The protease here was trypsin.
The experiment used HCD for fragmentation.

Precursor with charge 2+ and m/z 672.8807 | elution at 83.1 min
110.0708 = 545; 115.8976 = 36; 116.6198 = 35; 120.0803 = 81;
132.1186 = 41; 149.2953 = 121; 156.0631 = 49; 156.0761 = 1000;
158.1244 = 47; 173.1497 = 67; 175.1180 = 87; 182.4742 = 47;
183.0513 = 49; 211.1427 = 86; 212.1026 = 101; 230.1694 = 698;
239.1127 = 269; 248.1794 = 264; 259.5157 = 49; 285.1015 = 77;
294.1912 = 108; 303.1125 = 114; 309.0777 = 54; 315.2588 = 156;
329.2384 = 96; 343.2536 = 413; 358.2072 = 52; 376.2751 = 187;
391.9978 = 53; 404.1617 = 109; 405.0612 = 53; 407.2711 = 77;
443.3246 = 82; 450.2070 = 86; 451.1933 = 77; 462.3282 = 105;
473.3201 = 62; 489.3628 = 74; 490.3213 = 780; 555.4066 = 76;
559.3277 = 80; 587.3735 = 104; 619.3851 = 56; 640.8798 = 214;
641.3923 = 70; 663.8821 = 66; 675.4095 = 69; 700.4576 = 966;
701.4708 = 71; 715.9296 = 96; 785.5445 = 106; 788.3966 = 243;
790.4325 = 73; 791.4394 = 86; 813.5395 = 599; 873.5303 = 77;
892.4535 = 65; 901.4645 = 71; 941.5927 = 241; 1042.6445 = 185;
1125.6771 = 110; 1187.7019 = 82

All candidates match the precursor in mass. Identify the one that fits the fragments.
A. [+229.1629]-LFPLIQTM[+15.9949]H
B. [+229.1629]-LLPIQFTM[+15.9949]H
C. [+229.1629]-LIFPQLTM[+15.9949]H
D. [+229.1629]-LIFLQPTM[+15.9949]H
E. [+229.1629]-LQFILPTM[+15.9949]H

The answer is A.

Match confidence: 99%
Interpreted peaks: 156.0761 y1+; 700.4576 b4+; 490.3213 b2+; 230.1694 cleaved tag; 813.5395 b5+; 110.0708 H immonium; 343.2536 b1+; 239.1127 y2-CH4SO+; 941.5927 b6+; 640.8798 prec-CH4SO++; 1042.6445 b7+; 315.2588 a1+; 303.1125 y2+; 1125.6771 b8-CH4SO+; 404.1617 y3+; 785.5445 a5+; 462.3282 a2+; 587.3735 b3+; 791.4394 y7-CH4SO+; 211.1427 int. PL; 120.0803 F immonium; 285.1015 y2-H2O+